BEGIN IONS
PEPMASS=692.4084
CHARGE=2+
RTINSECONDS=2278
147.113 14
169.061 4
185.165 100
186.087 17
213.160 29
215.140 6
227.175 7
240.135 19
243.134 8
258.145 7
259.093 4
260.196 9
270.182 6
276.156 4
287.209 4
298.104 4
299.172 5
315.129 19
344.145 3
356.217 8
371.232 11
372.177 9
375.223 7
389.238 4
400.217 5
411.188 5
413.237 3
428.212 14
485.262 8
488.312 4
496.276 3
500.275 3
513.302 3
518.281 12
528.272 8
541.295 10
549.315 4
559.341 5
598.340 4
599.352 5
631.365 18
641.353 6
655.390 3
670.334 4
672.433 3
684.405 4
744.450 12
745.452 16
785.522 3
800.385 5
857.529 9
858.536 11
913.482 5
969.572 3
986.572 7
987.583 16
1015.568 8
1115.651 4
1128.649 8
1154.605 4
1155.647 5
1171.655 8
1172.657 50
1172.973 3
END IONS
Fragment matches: a2 (185.17), b2 (213.16), internal-GQE (315.13), y5 (631.37), y1 (147.11), internal-IGQE (428.21), y6 (744.45), y4 (518.28), y3-H2O (371.23), internal-IEE (372.18), y2 (260.20), y7 (857.53), y10 (1171.66), internal-EII (356.22), internal-IIEE (485.26), y8 (986.57), b3 (270.18), internal-IGQ (299.17), y3 (389.24), y4-H2O (500.28)
Likeliest peptide: VIGQEIIIEEIK (prob. 0.99)
Mods: none | Formula: C63H110N14O20 | Explained intensity: 49% | Cleavages seen: 10 of 11 | Order taken from the database: V1-I2

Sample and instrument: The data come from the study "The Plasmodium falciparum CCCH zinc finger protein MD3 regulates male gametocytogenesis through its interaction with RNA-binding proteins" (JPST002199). Conditions of this sample: organism: Plasmodium falciparum. Proteins were cut into peptides with trypsin. Peptides were fragmented with HCD.